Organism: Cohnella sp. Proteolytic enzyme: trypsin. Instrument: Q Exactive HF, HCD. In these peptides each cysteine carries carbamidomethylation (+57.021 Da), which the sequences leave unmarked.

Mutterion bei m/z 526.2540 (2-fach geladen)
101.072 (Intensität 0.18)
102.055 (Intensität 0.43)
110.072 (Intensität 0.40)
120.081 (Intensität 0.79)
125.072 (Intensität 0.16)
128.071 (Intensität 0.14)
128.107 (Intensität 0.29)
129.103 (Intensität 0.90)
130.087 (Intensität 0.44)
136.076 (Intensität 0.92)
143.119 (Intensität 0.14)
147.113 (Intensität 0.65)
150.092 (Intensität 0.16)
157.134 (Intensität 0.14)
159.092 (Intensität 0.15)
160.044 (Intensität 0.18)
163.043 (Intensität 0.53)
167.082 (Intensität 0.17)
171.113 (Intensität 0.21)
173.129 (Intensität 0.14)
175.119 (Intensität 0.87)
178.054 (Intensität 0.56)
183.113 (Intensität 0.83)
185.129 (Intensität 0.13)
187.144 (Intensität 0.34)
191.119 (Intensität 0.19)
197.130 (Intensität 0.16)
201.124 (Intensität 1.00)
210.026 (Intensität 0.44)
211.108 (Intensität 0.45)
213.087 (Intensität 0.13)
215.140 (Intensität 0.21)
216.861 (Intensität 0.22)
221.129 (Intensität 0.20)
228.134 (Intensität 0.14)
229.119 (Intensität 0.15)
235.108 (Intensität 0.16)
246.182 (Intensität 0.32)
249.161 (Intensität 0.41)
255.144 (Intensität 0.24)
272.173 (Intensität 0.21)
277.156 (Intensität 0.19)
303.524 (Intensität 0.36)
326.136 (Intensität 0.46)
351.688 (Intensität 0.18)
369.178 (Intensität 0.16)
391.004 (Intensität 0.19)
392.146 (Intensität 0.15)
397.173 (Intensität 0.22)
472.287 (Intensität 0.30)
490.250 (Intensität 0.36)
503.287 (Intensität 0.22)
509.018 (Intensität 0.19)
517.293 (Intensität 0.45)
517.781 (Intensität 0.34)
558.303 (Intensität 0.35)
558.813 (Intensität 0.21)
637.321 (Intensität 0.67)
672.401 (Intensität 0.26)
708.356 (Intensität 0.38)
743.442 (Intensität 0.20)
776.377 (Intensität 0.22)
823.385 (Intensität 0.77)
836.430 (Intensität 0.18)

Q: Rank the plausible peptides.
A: EVDAFEDVK
P(correct): 99%
Could also be: none

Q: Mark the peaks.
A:
a1	102.055
Imm-F	120.081
y1-H2O	129.103
y1-NH3	130.087
y1	147.113
a2	201.124
b2-H2O	211.108
b2	229.119
y2	246.182
b3-H2O	326.136
internal FED	392.146
b4-H2O	397.173
y4	490.250
y5	637.321
y6	708.356
y7	823.385

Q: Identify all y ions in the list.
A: y1, y2, y4, y5, y6 and y7.

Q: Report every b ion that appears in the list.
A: b2.

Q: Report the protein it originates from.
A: Phosphoglucomutase (KB449_35455, A0ABT6TUQ0, Cohnella hashimotonis), residues 178 to 186.

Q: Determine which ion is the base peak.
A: m/z 201.124 corresponds to a2, i.e. the first 2 residues (EV), charge 1+, minus CO.